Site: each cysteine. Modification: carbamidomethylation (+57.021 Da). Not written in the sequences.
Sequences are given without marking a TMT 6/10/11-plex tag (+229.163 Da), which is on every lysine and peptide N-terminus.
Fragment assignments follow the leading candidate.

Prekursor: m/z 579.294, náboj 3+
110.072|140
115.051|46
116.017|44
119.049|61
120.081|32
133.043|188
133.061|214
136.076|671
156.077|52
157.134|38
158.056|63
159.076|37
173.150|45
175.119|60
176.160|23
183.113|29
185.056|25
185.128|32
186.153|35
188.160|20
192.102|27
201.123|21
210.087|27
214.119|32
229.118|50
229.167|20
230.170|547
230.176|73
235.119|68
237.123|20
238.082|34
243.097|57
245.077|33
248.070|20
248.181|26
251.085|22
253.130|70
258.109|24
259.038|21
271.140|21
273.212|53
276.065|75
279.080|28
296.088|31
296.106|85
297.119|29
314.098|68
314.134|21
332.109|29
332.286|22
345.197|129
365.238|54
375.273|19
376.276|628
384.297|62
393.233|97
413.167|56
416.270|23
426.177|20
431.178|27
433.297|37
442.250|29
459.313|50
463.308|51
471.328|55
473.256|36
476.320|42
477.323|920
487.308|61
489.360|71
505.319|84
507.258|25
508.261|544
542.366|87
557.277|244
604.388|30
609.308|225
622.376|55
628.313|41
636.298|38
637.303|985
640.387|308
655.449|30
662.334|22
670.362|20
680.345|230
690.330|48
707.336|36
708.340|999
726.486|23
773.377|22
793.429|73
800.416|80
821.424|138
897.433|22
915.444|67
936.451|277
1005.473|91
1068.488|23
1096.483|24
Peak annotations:
immonium C(cam) 133.043
immonium Y 136.076
internal AI-CO 157.134
internal AI 185.128
internal ID-CO 201.123
internal ID 229.118
tag ion 230.170
internal DE 245.077
internal DC-CO 248.070
internal DC 276.065
a1 365.238
y1 376.276
b1 393.233
y2-H2O 459.313
y2 477.323
b2 508.261
a3 609.308
y3-H2O 622.376
b3 637.303
y3 640.387
a4 680.345
b4-H2O 690.330
b4 708.340
a5 793.429
y4 800.416
b5 821.424
y5-H2O 897.433
y5 915.444
b6 936.451
a7 1068.488
b7 1096.483
Proposed sequence: YDEAIDCYTK
Posterior probability: 0.99
Modifications: only the fixed ones
Formula: C71[13C]8H120N14[15N]2O25S
Bond coverage: 9 of 9
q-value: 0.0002
Protein match: RNA polymerase II-associated protein 3 (RPAP3, Q9H6T3)
Residues: 149-158
Measured neutral mass: 1734.860 Da

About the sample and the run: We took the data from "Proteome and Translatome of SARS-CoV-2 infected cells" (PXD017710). The material is from Homo sapiens. Human cells were infected with SARS-CoV-2 and their proteome and translatome were profiled at 2, 6, 10 and 24 hours after infection. Samples were multiplexed with TMT labelling, with a bridge channel of control sample, and the pooled multiplex was fractionated by high-pH reversed-phase chromatography. Recorded for this sample: run type: fraction series; material: cells; fraction: 2. Peptides were produced with trypsin as the protease. Tandem mass spectra were obtained on Q Exactive HF by means of HCD fragmentation.